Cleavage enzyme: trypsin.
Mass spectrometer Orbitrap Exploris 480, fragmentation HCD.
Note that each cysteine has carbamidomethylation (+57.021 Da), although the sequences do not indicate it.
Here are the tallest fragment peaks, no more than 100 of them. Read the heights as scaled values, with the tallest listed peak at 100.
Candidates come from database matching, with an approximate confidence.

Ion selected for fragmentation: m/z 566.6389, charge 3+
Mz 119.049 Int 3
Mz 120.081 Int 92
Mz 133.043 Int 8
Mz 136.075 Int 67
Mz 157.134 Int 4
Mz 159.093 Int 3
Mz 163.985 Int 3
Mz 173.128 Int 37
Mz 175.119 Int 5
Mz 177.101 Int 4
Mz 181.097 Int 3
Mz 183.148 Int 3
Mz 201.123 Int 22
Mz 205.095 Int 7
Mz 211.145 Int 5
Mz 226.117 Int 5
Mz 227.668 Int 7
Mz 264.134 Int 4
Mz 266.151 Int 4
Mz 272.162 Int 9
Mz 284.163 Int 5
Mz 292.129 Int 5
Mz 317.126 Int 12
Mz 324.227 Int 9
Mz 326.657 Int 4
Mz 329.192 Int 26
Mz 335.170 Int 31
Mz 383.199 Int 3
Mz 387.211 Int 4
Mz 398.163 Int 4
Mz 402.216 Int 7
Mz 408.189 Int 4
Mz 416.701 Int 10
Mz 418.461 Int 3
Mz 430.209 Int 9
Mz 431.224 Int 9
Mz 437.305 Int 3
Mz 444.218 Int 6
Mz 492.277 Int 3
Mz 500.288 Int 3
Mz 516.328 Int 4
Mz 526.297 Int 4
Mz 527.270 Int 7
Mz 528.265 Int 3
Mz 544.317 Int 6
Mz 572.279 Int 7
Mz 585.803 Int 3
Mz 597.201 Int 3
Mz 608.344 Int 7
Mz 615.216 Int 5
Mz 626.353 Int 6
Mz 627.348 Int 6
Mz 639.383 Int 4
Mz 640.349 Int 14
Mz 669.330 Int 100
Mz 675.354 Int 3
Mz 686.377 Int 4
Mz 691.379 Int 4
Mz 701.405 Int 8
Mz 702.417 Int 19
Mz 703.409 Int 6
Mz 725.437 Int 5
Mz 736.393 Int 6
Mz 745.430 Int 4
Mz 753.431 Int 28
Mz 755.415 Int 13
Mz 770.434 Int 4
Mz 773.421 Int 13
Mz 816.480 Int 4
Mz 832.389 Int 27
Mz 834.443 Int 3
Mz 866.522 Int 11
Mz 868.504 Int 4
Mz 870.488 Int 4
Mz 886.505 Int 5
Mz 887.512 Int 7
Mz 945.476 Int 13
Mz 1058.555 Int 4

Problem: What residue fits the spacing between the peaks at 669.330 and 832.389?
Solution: For a gap of 163.059, the match is tyrosine (Y), with residue mass 163.063.

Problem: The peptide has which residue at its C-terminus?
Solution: The residue is arginine (R).

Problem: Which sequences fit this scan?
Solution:
  MANIPLLLYPQDGPR | very strong

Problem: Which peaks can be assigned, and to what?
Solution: immonium Y 136.075; y1 175.119; internal IP-CO 183.148; internal IP 211.145; internal PQ 226.117; b3 317.126; internal IPL 324.227; y6-NH3++ 326.657; y3 329.192; y6++ 335.170; internal PQDG 398.163; a4 402.216; y7-NH3++ 408.189; y7++ 416.701; b4 430.209; y4 444.218; b5 527.270; y5 572.279; b6 640.349; y6 669.330; a7 725.437; b7-NH3 736.393; b7 753.431; y7 832.389; b8 866.522; y8 945.476; y9 1058.555

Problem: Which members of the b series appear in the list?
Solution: b3, b4, b5, b6, b7 and b8.

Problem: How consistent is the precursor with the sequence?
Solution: Compared with the calculated m/z (566.6396), the error amounts to -1.3 ppm.